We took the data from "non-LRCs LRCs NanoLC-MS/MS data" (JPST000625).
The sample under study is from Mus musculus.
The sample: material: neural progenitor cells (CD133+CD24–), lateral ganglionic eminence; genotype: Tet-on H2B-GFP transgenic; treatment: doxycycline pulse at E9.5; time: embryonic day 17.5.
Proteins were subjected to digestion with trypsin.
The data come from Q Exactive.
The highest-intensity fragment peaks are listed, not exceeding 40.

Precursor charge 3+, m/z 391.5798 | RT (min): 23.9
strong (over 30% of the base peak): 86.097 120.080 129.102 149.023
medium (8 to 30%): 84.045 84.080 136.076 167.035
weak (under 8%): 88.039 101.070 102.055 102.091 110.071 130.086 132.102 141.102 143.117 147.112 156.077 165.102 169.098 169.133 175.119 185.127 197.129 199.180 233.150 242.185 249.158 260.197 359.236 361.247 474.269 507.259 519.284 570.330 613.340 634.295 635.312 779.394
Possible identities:
1. KVLESAIATLK (very likely, 90%)
Modified residues: none | Chemical formula: C53H97N13O16 | Monoisotopic mass: 1171.7176 Da | Error: -0.0 ppm | Matched intensity: 39% | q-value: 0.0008 | Organism: Mus musculus | Order not fixed by the main ion series: K1-A8
Peak assignments:
mz,ion
147.11,y1
260.20,y2
361.25,y3
129.10,y1-H2O
130.09,y1-NH3
242.19,y2-H2O
84.05,immonium E-H2O
84.08,immonium K-NH3
86.10,immonium L/I
102.06,immonium E